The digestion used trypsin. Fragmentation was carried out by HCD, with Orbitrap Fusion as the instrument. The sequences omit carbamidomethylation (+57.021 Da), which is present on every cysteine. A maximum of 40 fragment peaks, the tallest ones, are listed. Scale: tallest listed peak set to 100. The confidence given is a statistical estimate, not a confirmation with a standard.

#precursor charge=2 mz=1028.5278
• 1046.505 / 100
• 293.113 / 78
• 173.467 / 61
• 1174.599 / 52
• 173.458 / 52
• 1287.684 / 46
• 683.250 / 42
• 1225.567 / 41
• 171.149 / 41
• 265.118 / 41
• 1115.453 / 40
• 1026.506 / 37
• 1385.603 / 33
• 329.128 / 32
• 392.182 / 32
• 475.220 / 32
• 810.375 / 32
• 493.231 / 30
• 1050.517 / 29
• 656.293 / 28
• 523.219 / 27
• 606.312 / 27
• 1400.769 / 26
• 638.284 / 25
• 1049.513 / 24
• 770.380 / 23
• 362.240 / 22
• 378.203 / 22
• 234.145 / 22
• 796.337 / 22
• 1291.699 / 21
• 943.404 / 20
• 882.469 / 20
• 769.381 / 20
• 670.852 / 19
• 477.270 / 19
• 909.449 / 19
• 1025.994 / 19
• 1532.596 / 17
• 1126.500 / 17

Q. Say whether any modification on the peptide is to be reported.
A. None to report.

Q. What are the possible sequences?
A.
- YEVTYIIKPDIDEDSKK, 99%

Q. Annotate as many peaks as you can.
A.
ion	m/z
y9	1046.505
b2	293.113
y10	1174.599
y11	1287.684
a2	265.118
b3	392.182
b4	493.231
b5	656.293
y5	606.312
y12	1400.769
b5-18	638.284
y3	362.240
TYI internal	378.203
b7	882.469
b6	769.381
y4	477.270

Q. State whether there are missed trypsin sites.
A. The sequence shows 1: after K16.

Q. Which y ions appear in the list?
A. y3, y4, y5, y9, y10, y11 and y12.

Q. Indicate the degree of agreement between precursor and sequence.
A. Theory gives m/z 1028.5279; the error is then -0.1 ppm.

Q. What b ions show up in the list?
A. b2, b3, b4, b5, b6 and b7.